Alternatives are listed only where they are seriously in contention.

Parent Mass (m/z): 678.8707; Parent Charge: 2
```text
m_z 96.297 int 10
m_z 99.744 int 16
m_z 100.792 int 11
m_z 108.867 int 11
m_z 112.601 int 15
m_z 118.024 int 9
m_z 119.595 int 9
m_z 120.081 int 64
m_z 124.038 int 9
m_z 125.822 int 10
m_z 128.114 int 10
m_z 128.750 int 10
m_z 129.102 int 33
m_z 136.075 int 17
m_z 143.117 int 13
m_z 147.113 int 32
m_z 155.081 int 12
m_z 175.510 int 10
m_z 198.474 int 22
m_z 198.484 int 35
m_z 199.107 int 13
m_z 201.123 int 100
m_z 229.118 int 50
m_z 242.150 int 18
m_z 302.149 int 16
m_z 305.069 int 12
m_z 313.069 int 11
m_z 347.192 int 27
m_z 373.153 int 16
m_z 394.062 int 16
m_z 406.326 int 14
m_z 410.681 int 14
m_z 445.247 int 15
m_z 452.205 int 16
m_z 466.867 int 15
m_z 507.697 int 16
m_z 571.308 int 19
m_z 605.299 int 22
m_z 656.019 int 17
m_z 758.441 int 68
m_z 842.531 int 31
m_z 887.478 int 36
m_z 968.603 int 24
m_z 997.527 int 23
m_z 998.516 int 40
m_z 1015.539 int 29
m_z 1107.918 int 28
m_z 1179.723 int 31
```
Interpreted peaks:
147.113	y1
347.192	y3
758.441	y7
887.478	y8
1015.539	y9
229.118	b2
129.102	y1-18
571.308	y5-17
997.527	y9-18
998.516	y9-17
201.123	a2
First choice: DLIQEGIQLAEK
Match confidence: confident, 99%
Modifications: none; Formula: C59H101N15O21; Monoisotopic mass: 1355.7296 Da; Precursor mass error: -2.1 ppm; Intensity explained: 42%; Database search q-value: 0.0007; Protein match: Dolichyl-diphosphooligosaccharide--protein glycosyltransferase subunit 1 (A0A3Q0KK07); Observed mass: 1355.727 Da

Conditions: The sample was obtained from Schistosoma mansoni. Experimental condition: material: esophageal fragment of adult worm; time: adult, 45 days after mouse infection. The peptides come from proteins digested with trypsin. Instrument = Q Exactive HF.